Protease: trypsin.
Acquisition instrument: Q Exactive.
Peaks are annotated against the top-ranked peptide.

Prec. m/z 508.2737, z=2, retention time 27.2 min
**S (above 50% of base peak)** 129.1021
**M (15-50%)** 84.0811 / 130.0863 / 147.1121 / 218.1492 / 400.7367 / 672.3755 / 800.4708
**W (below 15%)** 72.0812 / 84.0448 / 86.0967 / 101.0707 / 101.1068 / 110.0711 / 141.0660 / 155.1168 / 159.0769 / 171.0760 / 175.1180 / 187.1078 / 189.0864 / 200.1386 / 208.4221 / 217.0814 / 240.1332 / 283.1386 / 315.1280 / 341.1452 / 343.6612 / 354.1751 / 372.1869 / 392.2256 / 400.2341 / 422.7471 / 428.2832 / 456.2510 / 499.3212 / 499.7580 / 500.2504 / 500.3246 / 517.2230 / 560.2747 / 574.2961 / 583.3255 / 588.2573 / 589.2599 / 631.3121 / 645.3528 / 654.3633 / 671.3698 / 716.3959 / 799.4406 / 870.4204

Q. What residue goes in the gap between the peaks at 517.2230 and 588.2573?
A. The two peaks differ by 71.0343; this matches alanine (A), residue mass 71.0371.

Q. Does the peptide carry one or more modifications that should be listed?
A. No, none to report.

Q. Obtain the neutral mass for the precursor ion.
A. From (m/z − 1.00728) × 2 we get 1014.533 Da.

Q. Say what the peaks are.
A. {"y1": 147.1121, "y2": 218.1492, "y4": 428.2832, "y5": 499.3212, "y7": 671.3698, "y8(2+)": 400.2341, "b2": 217.0814, "b5": 517.2230, "b6": 588.2573, "y1-H2O": 129.1021, "y1-NH3": 130.0863, "y2-H2O": 200.1386, "a2": 189.0864, "prec-NH3(2+)": 499.7580, "internal-GDAP": 341.1452, "internal-KGDA": 372.1869, "Imm-E-H2O": 84.0448, "Imm-K-NH3": 84.0811, "Imm-L/I": 86.0967, "Imm-K": 101.1068}

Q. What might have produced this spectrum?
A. SEKGDAPLAK, very high, 99%